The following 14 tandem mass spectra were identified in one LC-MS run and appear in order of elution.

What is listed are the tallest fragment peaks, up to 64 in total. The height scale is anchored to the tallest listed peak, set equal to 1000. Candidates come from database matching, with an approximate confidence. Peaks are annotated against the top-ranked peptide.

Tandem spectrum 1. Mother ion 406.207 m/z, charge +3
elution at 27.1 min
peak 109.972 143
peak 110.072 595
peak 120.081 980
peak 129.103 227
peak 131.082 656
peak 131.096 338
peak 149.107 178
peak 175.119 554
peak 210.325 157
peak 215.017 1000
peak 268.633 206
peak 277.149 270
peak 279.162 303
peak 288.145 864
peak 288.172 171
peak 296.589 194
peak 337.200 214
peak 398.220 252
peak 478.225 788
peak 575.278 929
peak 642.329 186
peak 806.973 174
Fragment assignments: 175.119 (y1), 478.225 (y4), 575.278 (y5), 288.145 (y5^2), 337.200 (b3), 642.329 (b6), 277.149 (b5-H2O^2), 110.072 (H immonium), 120.081 (F immonium)
Match: KAHFSAPSSER
Assignment confidence: 90%

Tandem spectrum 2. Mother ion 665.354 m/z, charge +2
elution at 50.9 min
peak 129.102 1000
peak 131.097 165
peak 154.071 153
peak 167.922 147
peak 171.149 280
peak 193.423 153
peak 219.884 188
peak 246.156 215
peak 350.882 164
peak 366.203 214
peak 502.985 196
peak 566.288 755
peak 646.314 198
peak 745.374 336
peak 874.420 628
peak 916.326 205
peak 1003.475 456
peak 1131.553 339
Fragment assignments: 246.156 (y2), 646.314 (y6), 745.374 (y7), 874.420 (y8), 1003.475 (y9), 1131.553 (y10), 566.288 (y10^2), 171.149 (a2)
Match: VVKEEVAEAEAR
Assignment confidence: 99%

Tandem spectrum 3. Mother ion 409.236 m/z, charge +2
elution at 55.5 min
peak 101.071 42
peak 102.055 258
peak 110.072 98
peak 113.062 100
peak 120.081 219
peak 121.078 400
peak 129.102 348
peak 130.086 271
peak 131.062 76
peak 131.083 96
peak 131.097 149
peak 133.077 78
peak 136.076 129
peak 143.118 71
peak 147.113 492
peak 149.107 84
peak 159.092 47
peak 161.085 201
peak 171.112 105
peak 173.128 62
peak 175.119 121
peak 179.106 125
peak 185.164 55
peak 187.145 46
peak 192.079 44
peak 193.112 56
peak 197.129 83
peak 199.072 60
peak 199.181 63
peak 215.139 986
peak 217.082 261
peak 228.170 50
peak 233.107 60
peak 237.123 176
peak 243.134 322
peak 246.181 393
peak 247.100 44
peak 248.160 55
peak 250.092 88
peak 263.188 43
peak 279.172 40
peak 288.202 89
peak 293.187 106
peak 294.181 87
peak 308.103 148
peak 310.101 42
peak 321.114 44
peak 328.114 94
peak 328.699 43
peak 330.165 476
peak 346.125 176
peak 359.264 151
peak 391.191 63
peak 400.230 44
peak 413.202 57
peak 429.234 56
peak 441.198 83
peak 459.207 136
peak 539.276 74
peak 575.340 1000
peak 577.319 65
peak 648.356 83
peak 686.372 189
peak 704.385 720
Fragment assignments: 147.113 (y1), 246.181 (y2), 359.264 (y3), 575.340 (y5), 704.385 (y6), 243.134 (b2), 330.165 (b3), 459.207 (b4), 129.102 (y1-H2O), 130.086 (y1-NH3), 228.170 (y2-H2O), 279.172 (y5-H2O^2), 686.372 (y6-H2O), 441.198 (b4-H2O), 215.139 (a2), 400.230 (precursor-H2O^2), 199.072 (internal ES-H2O), 217.082 (internal ES), 328.114 (internal ESE-H2O), 346.125 (internal ESE), 429.234 (internal SEIV), 102.055 (E immonium)
Match: LESEIVK
Assignment confidence: 98%

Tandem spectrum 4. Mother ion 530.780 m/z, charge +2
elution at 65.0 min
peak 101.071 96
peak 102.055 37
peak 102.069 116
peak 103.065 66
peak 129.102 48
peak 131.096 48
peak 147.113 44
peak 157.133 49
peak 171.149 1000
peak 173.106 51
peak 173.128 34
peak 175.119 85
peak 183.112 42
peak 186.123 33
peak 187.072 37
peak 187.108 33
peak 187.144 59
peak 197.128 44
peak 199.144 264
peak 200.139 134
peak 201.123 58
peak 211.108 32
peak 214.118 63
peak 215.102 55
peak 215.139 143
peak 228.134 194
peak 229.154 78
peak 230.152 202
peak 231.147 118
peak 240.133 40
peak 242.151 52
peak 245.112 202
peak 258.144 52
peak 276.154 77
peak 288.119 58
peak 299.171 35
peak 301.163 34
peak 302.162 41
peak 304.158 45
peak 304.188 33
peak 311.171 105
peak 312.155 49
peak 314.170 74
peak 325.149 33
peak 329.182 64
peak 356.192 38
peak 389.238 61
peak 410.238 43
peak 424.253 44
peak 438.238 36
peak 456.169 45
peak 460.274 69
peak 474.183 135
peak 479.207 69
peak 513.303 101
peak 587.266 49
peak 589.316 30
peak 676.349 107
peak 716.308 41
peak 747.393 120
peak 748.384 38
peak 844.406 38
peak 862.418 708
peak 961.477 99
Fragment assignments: 147.113 (y1), 276.154 (y2), 389.238 (y3), 460.274 (y4), 589.316 (y5), 676.349 (y6), 747.393 (y7), 862.418 (y8), 961.477 (y9), 199.144 (b2), 314.170 (b3), 129.102 (y1-H2O), 258.144 (y2-H2O), 844.406 (y8-H2O), 171.149 (a2), 187.072 (internal DA), 187.108 (internal VD-CO), 215.102 (internal VD), 288.119 (internal ASE), 102.055 (E immonium)
Match: VVDASEAIEK
Assignment confidence: 99%

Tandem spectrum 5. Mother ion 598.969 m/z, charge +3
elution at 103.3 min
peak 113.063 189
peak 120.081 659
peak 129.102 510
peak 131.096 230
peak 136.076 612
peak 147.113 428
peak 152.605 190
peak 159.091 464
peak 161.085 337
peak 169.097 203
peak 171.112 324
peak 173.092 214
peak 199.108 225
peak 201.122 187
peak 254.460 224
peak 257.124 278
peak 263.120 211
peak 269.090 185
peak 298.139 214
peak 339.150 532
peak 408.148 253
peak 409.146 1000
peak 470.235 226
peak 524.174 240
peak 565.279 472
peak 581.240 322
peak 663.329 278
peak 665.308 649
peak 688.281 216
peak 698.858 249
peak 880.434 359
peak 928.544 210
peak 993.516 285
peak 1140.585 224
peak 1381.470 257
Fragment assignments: 147.113 (y1), 665.308 (y5), 880.434 (y7), 993.516 (y8), 1140.585 (y9), 663.329 (y11^2), 698.858 (y12^2), 565.279 (y15^3), 199.108 (b2), 129.102 (y1-H2O), 171.112 (a2), 257.124 (internal ANA), 298.139 (internal PAE), 120.081 (F immonium), 136.076 (Y immonium)
Match: TPAEANAFLSKPEEYK
Assignment confidence: 99%

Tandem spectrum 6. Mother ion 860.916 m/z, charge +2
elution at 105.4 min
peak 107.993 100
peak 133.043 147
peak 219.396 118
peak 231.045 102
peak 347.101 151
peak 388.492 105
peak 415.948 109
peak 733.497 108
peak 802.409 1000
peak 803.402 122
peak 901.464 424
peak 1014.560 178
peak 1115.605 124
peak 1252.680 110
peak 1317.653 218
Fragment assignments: 802.409 (y8), 901.464 (y9), 1014.560 (y10), 1115.605 (y11), 1317.653 (y13), 347.101 (internal C(+57.02)AD), 133.043 (C(cam) immonium)
Match: ATC(+57.02)ADSTIVPGEGLSSR
Assignment confidence: 90%

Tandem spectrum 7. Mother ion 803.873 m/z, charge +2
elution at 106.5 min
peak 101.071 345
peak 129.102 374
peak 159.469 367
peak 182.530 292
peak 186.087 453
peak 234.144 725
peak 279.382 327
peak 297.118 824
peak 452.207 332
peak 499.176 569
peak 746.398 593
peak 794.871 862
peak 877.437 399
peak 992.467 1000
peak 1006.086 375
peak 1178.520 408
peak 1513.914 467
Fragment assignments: 234.144 (y2), 746.398 (y7), 877.437 (y8), 992.467 (y9), 186.087 (b2), 129.102 (y1-H2O), 297.118 (b3-NH3), 499.176 (b5-NH3), 101.071 (a1), 794.871 (precursor-H2O^2)
Match: QGQDSVDMVQDAVSK
Assignment confidence: 90%

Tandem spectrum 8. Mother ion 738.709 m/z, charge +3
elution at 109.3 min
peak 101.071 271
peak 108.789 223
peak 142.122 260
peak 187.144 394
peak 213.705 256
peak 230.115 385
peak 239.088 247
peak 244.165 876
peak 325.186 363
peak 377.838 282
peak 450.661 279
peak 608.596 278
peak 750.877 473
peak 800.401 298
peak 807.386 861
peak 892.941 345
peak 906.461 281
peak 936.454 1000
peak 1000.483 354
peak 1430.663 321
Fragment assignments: 244.165 (y2), 807.386 (y7), 906.461 (y8), 750.877 (y14^2), 800.401 (y15^2), 892.941 (y17^2), 936.454 (y18^2), 1000.483 (y19^2), 325.186 (b3-H2O), 187.144 (a2), 230.115 (internal TQ), 101.071 (Q immonium)
Match: ITQSGQVAGIESHVPSYSEPK
Assignment confidence: 90%

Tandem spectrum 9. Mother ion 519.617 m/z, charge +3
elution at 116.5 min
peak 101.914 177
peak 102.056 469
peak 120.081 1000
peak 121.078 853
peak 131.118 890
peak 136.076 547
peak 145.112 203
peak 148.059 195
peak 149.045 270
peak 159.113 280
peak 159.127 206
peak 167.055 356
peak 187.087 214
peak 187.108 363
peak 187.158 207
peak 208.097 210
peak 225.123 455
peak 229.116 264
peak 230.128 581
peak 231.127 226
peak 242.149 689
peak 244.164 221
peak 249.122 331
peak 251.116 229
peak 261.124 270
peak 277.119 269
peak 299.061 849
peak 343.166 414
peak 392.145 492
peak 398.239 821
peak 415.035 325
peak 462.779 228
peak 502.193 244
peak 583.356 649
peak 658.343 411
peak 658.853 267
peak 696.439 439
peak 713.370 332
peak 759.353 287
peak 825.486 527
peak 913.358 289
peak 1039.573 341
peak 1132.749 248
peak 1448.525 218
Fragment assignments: 244.164 (y2), 398.239 (y4), 583.356 (y6), 696.439 (y7), 825.486 (y8), 462.779 (y9^2), 1039.573 (y10), 658.343 (y12^2), 242.149 (b2), 713.370 (y13-H2O^2), 225.123 (b2-NH3), 392.145 (internal FED), 102.056 (E immonium), 120.081 (F immonium)
Match: LQFEDVELGKPGPK
Assignment confidence: 99%

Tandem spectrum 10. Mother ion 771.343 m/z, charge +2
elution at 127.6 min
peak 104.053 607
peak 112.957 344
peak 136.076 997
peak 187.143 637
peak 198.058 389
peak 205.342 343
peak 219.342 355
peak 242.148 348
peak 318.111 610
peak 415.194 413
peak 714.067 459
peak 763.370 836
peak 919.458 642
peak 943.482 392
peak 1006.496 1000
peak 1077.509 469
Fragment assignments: 763.370 (y7), 919.458 (y9), 1006.496 (y10), 318.111 (b3), 104.053 (M immonium)
Match: DAMM(+15.99)ASGVASEVMAR
Assignment confidence: 90%

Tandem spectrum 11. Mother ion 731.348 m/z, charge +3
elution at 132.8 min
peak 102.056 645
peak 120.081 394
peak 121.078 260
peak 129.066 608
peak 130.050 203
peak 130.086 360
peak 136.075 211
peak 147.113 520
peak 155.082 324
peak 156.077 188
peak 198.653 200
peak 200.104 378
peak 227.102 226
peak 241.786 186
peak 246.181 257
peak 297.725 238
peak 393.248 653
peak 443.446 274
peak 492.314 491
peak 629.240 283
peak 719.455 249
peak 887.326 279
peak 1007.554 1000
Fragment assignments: 147.113 (y1), 246.181 (y2), 393.248 (y3), 492.314 (y4), 719.455 (y6), 1007.554 (y9), 129.066 (b2), 200.104 (b3), 130.086 (y1-NH3), 227.102 (internal PE), 629.240 (internal PETDGE), 102.056 (E immonium), 120.081 (F immonium)
Match: GAAPETDGEEEVSSNNIVFVK
Assignment confidence: 90%

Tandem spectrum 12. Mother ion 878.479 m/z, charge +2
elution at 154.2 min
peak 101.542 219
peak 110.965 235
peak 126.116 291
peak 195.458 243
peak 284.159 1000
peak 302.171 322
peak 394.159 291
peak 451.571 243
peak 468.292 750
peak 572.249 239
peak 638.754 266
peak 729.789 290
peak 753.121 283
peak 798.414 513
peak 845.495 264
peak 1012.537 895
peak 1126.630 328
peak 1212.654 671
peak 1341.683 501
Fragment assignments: 468.292 (y4), 798.414 (y7), 1012.537 (y9), 1212.654 (y11), 1341.683 (y12), 302.171 (b3), 284.159 (b3-H2O)
Match: STLLESITLENSPPVR
Assignment confidence: 90%

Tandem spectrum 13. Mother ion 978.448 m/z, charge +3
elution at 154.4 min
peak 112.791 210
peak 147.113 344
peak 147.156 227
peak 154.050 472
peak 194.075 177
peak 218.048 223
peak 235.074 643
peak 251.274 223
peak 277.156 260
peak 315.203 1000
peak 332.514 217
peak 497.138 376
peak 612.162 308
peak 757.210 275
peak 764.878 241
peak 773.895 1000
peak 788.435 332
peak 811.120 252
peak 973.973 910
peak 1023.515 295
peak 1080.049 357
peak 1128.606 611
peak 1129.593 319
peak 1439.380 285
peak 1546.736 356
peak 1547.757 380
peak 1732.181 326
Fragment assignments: 147.113 (y1), 315.203 (y3), 788.435 (y7), 1128.606 (y10), 773.895 (y14^2), 973.973 (y18^2), 1023.515 (y19^2), 1080.049 (y20^2), 235.074 (b2), 497.138 (b4), 612.162 (b5), 757.210 (b6-H2O), 277.156 (internal YL)
Match: SM(+15.99)M(+15.99)DDYLVGDIDPSSFPDKPTFQPAK
Assignment confidence: 90%

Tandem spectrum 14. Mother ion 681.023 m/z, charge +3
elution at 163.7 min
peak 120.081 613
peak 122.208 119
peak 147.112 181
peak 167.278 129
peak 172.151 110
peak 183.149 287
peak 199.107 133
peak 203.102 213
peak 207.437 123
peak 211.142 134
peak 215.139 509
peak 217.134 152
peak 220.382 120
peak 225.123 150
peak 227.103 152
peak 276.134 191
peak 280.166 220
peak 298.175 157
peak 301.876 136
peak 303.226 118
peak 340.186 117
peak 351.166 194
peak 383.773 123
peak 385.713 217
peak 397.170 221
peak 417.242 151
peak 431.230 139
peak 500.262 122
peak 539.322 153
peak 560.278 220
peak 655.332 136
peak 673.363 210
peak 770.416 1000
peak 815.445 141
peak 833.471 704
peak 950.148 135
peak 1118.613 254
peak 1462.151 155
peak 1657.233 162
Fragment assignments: 560.278 (y5), 673.363 (y6), 770.416 (y7), 385.713 (y7^2), 276.134 (b3), 280.166 (internal PTV-H2O), 298.175 (internal PTV), 340.186 (internal IEP), 655.332 (internal PTVIED), 120.081 (F immonium)
Match: GAFIEPTVIEDVPIEANAR
Assignment confidence: 90%

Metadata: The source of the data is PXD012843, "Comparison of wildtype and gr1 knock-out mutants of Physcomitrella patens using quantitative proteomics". Organism of origin: Physcomitrium patens. 15N metabolic labelling of protonema, mill homogenisation, SDS extraction, FASP tryptic digestion; nanoLC C18 50 cm gradient on Q Exactive Plus, positive mode, top-12 HCD data-dependent acquisition. Experimental condition: material: protonema; treatment: high light; time: 1 h; mixed genotypes: wild type background (plastid roGFP2 sensor line) and gr1 knockout. Protein cleavage by trypsin. Fragmented using HCD.